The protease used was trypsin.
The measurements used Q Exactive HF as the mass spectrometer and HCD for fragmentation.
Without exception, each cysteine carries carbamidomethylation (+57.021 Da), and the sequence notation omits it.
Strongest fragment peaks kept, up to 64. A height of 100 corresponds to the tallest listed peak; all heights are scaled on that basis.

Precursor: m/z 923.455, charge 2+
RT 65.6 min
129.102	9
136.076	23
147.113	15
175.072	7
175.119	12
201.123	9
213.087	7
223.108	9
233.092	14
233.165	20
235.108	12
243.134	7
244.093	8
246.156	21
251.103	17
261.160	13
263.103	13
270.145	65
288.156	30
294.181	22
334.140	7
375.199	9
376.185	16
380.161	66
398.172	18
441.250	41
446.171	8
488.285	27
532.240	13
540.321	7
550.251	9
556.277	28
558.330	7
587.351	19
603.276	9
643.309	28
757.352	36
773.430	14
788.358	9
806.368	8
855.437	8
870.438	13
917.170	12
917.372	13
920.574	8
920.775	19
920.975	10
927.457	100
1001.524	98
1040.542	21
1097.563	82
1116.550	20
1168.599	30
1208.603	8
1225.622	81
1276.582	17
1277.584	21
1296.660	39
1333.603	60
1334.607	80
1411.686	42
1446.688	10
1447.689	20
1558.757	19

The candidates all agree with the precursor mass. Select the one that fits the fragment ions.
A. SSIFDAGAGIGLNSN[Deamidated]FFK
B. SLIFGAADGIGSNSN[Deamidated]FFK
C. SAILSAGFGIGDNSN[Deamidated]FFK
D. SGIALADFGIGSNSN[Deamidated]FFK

Option A: SSIFDAGAGIGLNSN[Deamidated]FFK. The number of matched b and y ions is 19 for A, 7 for B, 7 for C and 7 for D.

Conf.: secure, 99%
Identified fragments:
mz,ion
927.457,y8
1097.563,y10
1225.622,y12
270.145,b3-H2O
1411.686,y14
441.250,y3
1296.660,y13
757.352,y6
1168.599,y11
288.156,b3
643.309,y5
556.277,y4
294.181,y2
1040.542,y9
233.165,int. IF-CO
1558.757,y15
376.185,int. IFD
147.113,y1
263.103,int. FD
870.438,y7
532.240,b5-H2O
261.160,int. IF
235.108,int. FD-CO
550.251,b5
129.102,y1-H2O
201.123,int. SI
788.358,b9-H2O
603.276,b6-H2O
806.368,b9
1208.603,y12-NH3
244.093,int. DAG
334.140,int. FDA
175.072,b2